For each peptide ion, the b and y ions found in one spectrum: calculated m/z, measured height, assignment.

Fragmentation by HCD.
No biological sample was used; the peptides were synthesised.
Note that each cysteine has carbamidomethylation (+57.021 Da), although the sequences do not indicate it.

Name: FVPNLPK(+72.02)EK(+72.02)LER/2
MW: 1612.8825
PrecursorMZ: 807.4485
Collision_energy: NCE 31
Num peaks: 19
175.12 275 y1
247.14 91 b2
304.16 15 y2
344.20 3 b3
417.25 36 y3
458.24 23 b4
499.27 3 b8 2+
522.29 352 y7 2+
571.32 40 b5
578.83 126 y8 2+
617.36 107 y4
684.38 517 y10 2+
720.39 30 b11 2+
746.40 67 y5
946.52 23 y6
1043.57 999 y7
1156.66 176 y8
1270.70 61 y9
1367.75 228 y10

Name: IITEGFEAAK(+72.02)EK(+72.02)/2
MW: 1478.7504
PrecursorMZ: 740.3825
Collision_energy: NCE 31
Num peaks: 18
227.18 851 b2
328.22 380 b3
348.18 152 y2
410.21 42 y6 2+
457.27 36 b4
512.25 716 y8 2+
514.29 114 b5
548.29 433 y3
619.33 494 y4
631.32 26 b11 2+
690.37 387 y5
819.41 295 y6
861.44 184 b8
966.48 180 y7
1023.50 621 y8
1152.54 255 y9
1253.59 999 y10
1366.67 13 y11

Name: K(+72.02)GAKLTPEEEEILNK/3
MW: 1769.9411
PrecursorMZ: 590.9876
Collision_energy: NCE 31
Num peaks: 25
131.08 68 y2 2+
147.11 925 y1
244.17 703 y4 2+
258.14 155 b2
261.16 417 y2
329.18 259 b3
336.21 289 b6 2+
374.24 454 y3
449.26 695 b8 2+
457.28 488 b4
487.32 313 y4
550.78 608 y9 2+
570.36 999 b5
601.30 82 y10 2+
616.37 482 y5
642.82 66 b11 2+
671.41 923 b6
721.89 45 y12 2+
745.41 176 y6
874.45 310 y7
897.50 87 b8
1003.49 257 y8
1026.55 24 b9
1100.55 187 y9
1284.63 79 b11

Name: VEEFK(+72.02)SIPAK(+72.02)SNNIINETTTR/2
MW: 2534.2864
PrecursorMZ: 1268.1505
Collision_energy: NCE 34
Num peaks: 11
175.12 155 y1
229.12 295 b2
358.16 285 b3
377.21 56 y3
478.26 159 y4
505.23 114 b4
705.35 85 b5
721.35 262 y6
834.43 223 y7
1262.63 318 y11
1630.84 999 y14

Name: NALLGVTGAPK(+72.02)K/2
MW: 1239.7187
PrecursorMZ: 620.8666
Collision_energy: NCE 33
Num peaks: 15
147.11 87 y1
186.09 350 b2
299.17 740 b3
347.23 72 y2
412.26 39 b4
444.28 999 y3
469.28 50 b5
515.32 51 y4
568.35 29 b6
572.34 180 y5
673.39 356 y6
772.46 121 y7
829.48 710 y8
942.56 420 y9
1055.65 101 y10

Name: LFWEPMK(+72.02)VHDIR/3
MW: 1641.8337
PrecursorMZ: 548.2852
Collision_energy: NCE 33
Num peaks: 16
175.12 203 y1
261.16 122 b2
288.20 999 y2
403.23 100 y3
420.24 37 y6 2+
447.24 20 b3
485.76 109 y7 2+
534.29 744 y8 2+
540.29 251 y4
552.28 29 b8 2+
598.81 31 y9 2+
639.36 257 y5
839.47 232 y6
970.51 161 y7
1067.57 629 y8
1196.61 52 y9

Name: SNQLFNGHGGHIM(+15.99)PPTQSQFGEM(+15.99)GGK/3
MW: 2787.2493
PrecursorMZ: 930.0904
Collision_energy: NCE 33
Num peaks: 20
147.11 98 y1
202.08 355 b2
204.13 127 y2
261.16 230 y3
330.14 999 b3
408.19 131 y4
443.22 211 b4
575.26 231 b11 2+
594.26 130 y6
631.80 146 b12 2+
690.32 928 y13 2+
741.32 181 y7
820.38 126 y15 2+
956.41 202 y9
1149.52 231 b11
1173.52 92 y22 2+
1262.60 187 b12
1282.57 197 y12
1379.63 616 y13
1409.64 133 b13

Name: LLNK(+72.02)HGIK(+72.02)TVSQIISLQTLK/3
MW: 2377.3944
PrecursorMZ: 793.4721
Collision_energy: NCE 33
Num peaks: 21
147.11 240 y1
227.18 136 b2
260.20 131 y2
341.22 69 b3
361.24 227 y3
489.30 138 y4
524.81 185 b8 2+
541.33 65 b4
575.33 139 b9 2+
602.39 154 y5
678.39 96 b5
689.42 684 y6
735.41 178 b6
802.50 999 y7
848.50 356 b7
915.59 532 y8
1043.65 165 y9
1048.61 374 b8
1130.68 522 y10
1149.66 126 b9
1463.82 123 b12

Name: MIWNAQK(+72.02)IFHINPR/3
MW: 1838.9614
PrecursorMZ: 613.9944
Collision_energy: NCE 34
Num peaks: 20
175.12 485 y1
245.13 221 b2
272.17 268 y2
318.68 84 y5 2+
386.21 405 y3
392.22 53 y6 2+
448.76 65 y7 2+
499.30 380 y4
548.82 223 y8 2+
612.85 135 y9 2+
636.36 586 y5
648.36 559 y10 2+
705.39 256 y11 2+
783.43 999 y6
798.43 301 y12 2+
896.51 659 y7
1096.63 479 y8
1224.68 223 y9
1295.72 202 y10
1409.76 88 y11